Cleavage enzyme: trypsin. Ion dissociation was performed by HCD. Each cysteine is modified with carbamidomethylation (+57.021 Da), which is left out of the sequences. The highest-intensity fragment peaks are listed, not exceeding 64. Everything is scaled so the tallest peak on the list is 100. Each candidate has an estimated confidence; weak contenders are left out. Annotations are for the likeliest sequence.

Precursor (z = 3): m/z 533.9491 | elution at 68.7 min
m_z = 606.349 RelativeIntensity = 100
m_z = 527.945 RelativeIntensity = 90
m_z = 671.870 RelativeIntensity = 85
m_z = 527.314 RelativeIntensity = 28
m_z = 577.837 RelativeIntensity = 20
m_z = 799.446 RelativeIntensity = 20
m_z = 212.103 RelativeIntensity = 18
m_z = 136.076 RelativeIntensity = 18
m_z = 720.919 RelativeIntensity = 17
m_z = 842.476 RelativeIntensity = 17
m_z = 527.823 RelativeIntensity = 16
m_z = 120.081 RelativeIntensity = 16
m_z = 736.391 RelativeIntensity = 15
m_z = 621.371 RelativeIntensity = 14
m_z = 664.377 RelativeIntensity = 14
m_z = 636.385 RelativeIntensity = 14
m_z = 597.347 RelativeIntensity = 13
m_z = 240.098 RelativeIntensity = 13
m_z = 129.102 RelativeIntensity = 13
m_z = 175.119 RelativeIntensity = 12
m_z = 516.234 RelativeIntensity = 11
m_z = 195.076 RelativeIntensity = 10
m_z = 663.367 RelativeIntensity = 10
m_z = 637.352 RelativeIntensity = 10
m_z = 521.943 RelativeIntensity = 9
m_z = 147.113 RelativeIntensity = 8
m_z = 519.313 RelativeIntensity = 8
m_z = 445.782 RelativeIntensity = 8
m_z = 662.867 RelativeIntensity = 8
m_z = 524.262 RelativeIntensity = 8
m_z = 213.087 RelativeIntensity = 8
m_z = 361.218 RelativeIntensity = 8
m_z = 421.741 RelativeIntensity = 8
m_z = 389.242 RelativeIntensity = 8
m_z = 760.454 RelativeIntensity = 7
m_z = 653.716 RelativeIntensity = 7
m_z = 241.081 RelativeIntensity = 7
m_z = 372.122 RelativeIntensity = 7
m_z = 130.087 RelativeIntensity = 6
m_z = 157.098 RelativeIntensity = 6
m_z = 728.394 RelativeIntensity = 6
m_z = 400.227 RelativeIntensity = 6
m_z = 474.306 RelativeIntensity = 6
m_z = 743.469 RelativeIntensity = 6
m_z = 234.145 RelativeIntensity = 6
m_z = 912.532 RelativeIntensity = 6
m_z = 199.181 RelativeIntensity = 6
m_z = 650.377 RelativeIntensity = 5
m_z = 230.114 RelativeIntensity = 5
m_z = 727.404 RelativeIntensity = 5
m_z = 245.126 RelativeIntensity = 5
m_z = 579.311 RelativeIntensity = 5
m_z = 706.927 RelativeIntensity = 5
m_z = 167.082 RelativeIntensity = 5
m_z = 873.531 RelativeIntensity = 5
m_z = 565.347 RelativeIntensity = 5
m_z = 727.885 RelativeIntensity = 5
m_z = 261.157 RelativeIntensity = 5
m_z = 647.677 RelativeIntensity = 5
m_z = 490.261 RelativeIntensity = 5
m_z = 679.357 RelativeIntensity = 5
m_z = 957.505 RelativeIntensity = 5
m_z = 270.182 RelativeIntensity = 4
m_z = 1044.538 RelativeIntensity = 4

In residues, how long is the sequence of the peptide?
Residue count: 13.

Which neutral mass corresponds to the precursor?
1598.825 Da; that is (m/z − 1.00728) times 3.

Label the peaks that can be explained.
175.119 is y1; 361.218 is y3; 474.306 is y4; 621.371 is y5; 389.242 is y6++; 445.782 is y7++; 527.314 is y8++; 577.837 is y9++; 606.349 is y10++; 671.870 is y11++; 736.391 is y12++; 245.126 is y2-NH3; 760.454 is y6-NH3; 873.531 is y7-NH3; 597.347 is y10-H2O++; 662.867 is y11-H2O++; 240.098 is b2-H2O; 241.081 is b2-NH3; 372.122 is b3-NH3; 230.114 is a2; 527.945 is p-H2O+++; 120.081 is imm(F); 136.076 is imm(Y); 663.367 is y11-H2O++ isotope

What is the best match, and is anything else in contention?
QEMGTYLRFIVSR [0.99]